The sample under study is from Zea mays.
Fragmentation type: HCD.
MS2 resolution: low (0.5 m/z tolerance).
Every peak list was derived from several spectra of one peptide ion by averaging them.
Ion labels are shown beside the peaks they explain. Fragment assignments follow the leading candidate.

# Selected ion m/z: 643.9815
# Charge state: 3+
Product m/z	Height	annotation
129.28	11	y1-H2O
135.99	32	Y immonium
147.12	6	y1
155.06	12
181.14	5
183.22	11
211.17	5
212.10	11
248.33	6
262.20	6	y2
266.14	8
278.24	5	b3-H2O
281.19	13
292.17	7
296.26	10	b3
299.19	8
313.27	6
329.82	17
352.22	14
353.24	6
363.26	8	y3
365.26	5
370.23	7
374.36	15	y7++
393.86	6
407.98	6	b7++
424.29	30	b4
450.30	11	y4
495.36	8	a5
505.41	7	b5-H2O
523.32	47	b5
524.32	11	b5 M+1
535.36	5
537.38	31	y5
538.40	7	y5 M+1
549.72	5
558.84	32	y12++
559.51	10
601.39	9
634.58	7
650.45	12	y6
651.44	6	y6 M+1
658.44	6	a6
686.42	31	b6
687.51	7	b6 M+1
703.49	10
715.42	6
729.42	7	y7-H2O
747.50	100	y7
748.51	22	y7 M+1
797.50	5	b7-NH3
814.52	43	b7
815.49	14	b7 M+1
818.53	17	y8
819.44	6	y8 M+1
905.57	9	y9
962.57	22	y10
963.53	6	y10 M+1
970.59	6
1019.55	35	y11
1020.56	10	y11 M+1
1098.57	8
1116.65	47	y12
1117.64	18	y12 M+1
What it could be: {"ASHQVYQPGGSAPISSTDK": "99%"}
Modified residues: none
Chemical formula: C82H128N24O30
Calculated mass: 1928.9228 Da
Order not shown by the fragments: A1-H3